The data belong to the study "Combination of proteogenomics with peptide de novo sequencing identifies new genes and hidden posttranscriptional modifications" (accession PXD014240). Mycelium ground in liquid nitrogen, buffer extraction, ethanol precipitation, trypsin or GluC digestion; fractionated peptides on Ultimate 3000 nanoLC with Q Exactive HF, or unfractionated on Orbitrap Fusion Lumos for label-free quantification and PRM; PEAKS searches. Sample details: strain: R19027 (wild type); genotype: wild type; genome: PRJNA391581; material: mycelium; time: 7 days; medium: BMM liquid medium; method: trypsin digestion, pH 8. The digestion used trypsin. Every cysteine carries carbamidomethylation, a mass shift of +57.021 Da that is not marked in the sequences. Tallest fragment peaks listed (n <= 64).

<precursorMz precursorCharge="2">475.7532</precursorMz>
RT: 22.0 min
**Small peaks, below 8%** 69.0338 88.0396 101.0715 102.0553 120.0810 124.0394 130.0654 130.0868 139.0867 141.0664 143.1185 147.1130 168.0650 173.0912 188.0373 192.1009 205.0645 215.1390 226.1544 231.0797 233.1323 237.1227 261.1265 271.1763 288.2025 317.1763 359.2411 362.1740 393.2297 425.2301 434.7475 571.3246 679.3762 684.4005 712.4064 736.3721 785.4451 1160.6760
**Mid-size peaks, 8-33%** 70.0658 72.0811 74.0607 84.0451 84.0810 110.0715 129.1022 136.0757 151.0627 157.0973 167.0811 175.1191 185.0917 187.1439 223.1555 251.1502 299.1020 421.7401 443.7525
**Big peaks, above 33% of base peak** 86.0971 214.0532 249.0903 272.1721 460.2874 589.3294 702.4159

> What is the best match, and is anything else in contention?
TM[+15.9949]IETALR (firm)

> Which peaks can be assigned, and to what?
175.1191: y1 +R | 288.2025: y2 +L | 359.2411: y3 +A | 460.2874: y4 +T | 589.3294: y5 +E | 702.4159: y6 +I | 425.2301: y7++ +M[+15.9949] | 249.0903: b2 +TM[+15.9949] | 362.1740: b3 +I | 271.1763: y2-NH3 | 571.3246: y5-H2O | 684.4005: y6-H2O | 393.2297: y7-CH4SO++ | 185.0917: b2-CH4SO | 231.0797: b2-H2O | 74.0607: a1 | 443.7525: precursor-CH4SO++ | 173.0912: TA internal | 233.1323: M[+15.9949]I-CO internal | 261.1265: M[+15.9949]I internal | 84.0451: imm. E-H2O | 86.0971: imm. L/I | 102.0553: imm. E

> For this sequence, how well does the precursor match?
Calculated m/z 475.7524 implies an error of +1.7 ppm.

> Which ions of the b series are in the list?
b2 and b3.

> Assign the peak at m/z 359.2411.
m/z 359.2411 is identified as y3, representing the last 3 residues (ALR), charge 1+.